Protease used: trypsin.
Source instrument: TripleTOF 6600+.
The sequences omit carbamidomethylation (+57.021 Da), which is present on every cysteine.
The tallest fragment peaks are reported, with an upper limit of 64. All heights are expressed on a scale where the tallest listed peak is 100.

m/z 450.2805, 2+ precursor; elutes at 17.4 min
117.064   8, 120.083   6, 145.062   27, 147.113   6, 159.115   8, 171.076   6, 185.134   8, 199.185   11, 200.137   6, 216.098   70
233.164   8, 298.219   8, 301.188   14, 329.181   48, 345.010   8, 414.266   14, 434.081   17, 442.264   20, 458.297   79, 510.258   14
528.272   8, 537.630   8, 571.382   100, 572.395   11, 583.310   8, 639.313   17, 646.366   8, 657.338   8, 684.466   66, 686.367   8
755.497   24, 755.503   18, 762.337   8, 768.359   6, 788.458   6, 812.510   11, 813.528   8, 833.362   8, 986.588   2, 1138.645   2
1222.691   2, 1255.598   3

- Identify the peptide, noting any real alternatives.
  1) SGALIPLTK (firm)

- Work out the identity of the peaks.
  571.382 [y5+]; 458.297 [y4+]; 216.098 [b3+]; 684.466 [y6+]; 329.181 [b4+]; 145.062 [b2+]; 442.264 [b5+]; 755.503 [y7+]; 301.188 [a4+]; 117.064 [a2+]; 147.113 [y1+]

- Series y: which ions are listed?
  y1, y4, y5, y6 and y7.